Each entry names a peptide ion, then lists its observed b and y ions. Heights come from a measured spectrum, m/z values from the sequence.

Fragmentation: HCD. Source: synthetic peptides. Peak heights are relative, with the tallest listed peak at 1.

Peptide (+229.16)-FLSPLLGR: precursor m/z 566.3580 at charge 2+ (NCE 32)
[
moz=175.12 | I=0.56 | assignment=y(1)
moz=232.14 | I=0.09 | assignment=y(2)
moz=345.22 | I=0.04 | assignment=y(3)
moz=377.24 | I=0.59 | assignment=b(1)
moz=378.24 | I=0.07 | assignment=y(7)^2+
moz=458.31 | I=0.02 | assignment=y(4)
moz=490.32 | I=0.35 | assignment=b(2)
moz=555.36 | I=0.29 | assignment=y(5)
moz=577.35 | I=0.67 | assignment=b(3)
moz=642.39 | I=0.43 | assignment=y(6)
moz=755.48 | I=0.73 | assignment=y(7)
moz=787.49 | I=1.00 | assignment=b(5)
moz=900.58 | I=0.46 | assignment=b(6)
moz=957.60 | I=0.37 | assignment=b(7)
]

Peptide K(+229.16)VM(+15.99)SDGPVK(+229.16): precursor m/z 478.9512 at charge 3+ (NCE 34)
[
moz=286.70 | I=0.39 | assignment=y(3)^2+
moz=302.69 | I=0.15 | assignment=b(3)^2+
moz=315.21 | I=0.09 | assignment=y(4)^2+
moz=376.28 | I=0.91 | assignment=y(1)
moz=457.33 | I=1.00 | assignment=b(2)
moz=475.34 | I=0.38 | assignment=y(2)
moz=480.75 | I=0.04 | assignment=b(7)^2+
moz=572.40 | I=0.48 | assignment=y(3)
moz=604.37 | I=0.14 | assignment=b(3)
moz=629.42 | I=0.44 | assignment=y(4)
moz=691.40 | I=0.06 | assignment=b(4)
moz=744.45 | I=0.06 | assignment=y(5)
moz=806.43 | I=0.08 | assignment=b(5)
moz=831.48 | I=0.17 | assignment=y(6)
moz=863.45 | I=0.10 | assignment=b(6)
]

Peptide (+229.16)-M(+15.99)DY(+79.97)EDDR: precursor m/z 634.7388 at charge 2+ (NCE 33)
[
moz=175.12 | I=0.32 | assignment=y(1)
moz=290.15 | I=1.00 | assignment=y(2)
moz=377.21 | I=0.02 | assignment=b(1)
moz=405.17 | I=0.05 | assignment=y(3)
moz=492.23 | I=0.05 | assignment=b(2)
moz=777.25 | I=0.09 | assignment=y(5)
moz=864.30 | I=0.03 | assignment=b(4)
moz=892.27 | I=0.04 | assignment=y(6)
moz=979.33 | I=0.22 | assignment=b(5)
moz=1094.36 | I=0.06 | assignment=b(6)
]

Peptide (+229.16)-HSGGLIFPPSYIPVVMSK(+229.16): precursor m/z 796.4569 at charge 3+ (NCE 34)
[
moz=341.20 | I=0.09 | assignment=b(5)^2+
moz=367.23 | I=0.04 | assignment=b(1)
moz=376.28 | I=0.16 | assignment=y(1)
moz=397.74 | I=0.12 | assignment=b(6)^2+
moz=445.27 | I=0.12 | assignment=y(6)^2+
moz=454.26 | I=0.03 | assignment=b(2)
moz=463.31 | I=0.22 | assignment=y(2)
moz=471.27 | I=0.12 | assignment=b(7)^2+
moz=501.81 | I=0.02 | assignment=y(7)^2+
moz=511.28 | I=0.01 | assignment=b(3)
moz=519.80 | I=0.10 | assignment=b(8)^2+
moz=568.30 | I=0.07 | assignment=b(4)
moz=594.35 | I=0.30 | assignment=y(3)
moz=611.84 | I=0.04 | assignment=b(10)^2+
moz=681.39 | I=0.23 | assignment=b(5)
moz=693.42 | I=0.30 | assignment=y(4)
moz=723.92 | I=0.26 | assignment=y(11)^2+
moz=749.92 | I=0.02 | assignment=b(12)^2+
moz=792.49 | I=0.07 | assignment=y(5)
moz=794.47 | I=0.43 | assignment=b(6)
moz=889.54 | I=1.00 | assignment=y(6)
moz=941.54 | I=0.85 | assignment=b(7)
moz=1002.62 | I=0.04 | assignment=y(7)
moz=1165.69 | I=0.02 | assignment=y(8)
moz=1222.68 | I=0.01 | assignment=b(10)
moz=1252.72 | I=0.01 | assignment=y(9)
moz=1349.77 | I=0.05 | assignment=y(10)
moz=1385.74 | I=0.04 | assignment=b(11)
moz=1446.82 | I=0.02 | assignment=y(11)
moz=1498.83 | I=0.05 | assignment=b(12)
]

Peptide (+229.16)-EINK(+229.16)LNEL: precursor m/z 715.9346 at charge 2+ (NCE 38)
[
moz=261.14 | I=0.01 | assignment=y(2)
moz=359.21 | I=0.86 | assignment=b(1)
moz=375.19 | I=0.01 | assignment=y(3)
moz=472.30 | I=1.00 | assignment=b(2)
moz=528.84 | I=0.53 | assignment=b(5)^2+
moz=585.87 | I=0.89 | assignment=b(6)^2+
moz=650.39 | I=0.93 | assignment=b(7)^2+
moz=845.53 | I=0.13 | assignment=y(5)
moz=943.60 | I=0.05 | assignment=b(4)
moz=959.57 | I=0.27 | assignment=y(6)
moz=1056.68 | I=0.03 | assignment=b(5)
moz=1072.66 | I=0.23 | assignment=y(7)
]

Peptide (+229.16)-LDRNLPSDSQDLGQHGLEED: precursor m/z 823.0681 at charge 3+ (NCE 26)
[
moz=134.04 | I=0.04 | assignment=y(1)
moz=263.09 | I=0.05 | assignment=y(2)
moz=307.69 | I=0.04 | assignment=b(3)^2+
moz=343.25 | I=0.02 | assignment=b(1)
moz=364.72 | I=0.05 | assignment=b(4)^2+
moz=392.13 | I=0.05 | assignment=y(3)
moz=421.26 | I=0.08 | assignment=b(5)^2+
moz=458.28 | I=0.06 | assignment=b(2)
moz=505.21 | I=0.02 | assignment=y(4)
moz=513.30 | I=0.04 | assignment=b(7)^2+
moz=562.24 | I=0.06 | assignment=y(5)
moz=570.81 | I=0.88 | assignment=b(8)^2+
moz=614.33 | I=0.04 | assignment=b(9)^2+
moz=678.36 | I=0.11 | assignment=b(10)^2+
moz=699.29 | I=0.28 | assignment=y(6)
moz=735.87 | I=1.00 | assignment=b(11)^2+
moz=792.41 | I=0.23 | assignment=b(12)^2+
moz=820.93 | I=0.23 | assignment=b(13)^2+
moz=841.51 | I=0.04 | assignment=b(5)
moz=884.37 | I=0.07 | assignment=y(8)
moz=884.96 | I=0.82 | assignment=b(14)^2+
moz=953.48 | I=0.23 | assignment=b(15)^2+
moz=982.00 | I=0.06 | assignment=b(16)^2+
moz=997.46 | I=0.16 | assignment=y(9)
moz=1005.46 | I=0.02 | assignment=y(18)^2+
moz=1038.54 | I=0.05 | assignment=b(17)^2+
moz=1327.58 | I=0.11 | assignment=y(12)
]